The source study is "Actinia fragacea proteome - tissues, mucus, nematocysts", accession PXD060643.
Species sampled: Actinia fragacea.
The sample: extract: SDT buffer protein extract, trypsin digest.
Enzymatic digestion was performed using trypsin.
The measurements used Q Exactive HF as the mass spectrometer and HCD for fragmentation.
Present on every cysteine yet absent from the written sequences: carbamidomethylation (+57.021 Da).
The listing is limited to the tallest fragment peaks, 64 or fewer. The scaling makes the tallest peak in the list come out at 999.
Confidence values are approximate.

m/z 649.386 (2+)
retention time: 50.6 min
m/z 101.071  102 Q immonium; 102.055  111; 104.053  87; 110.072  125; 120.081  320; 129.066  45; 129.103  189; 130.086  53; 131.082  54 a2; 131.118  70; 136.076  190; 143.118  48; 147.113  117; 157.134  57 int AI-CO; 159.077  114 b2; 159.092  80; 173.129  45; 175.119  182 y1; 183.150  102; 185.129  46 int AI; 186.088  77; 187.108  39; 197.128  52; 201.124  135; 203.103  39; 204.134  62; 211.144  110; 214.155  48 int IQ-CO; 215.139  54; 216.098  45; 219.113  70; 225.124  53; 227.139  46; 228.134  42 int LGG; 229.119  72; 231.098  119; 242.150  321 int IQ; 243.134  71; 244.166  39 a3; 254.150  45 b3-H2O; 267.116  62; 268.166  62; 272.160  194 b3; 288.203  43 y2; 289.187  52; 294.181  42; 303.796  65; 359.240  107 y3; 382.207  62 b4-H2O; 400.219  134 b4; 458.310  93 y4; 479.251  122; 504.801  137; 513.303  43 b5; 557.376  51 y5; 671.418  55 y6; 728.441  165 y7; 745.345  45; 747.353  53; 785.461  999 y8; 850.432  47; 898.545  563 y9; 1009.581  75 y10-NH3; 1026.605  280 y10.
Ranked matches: {"SAIQLGGNVVALR": "99%"}
Explained intensity: 54%; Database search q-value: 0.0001; Observed mass: 1296.757 Da; Residues the ladder does not order: S1-A2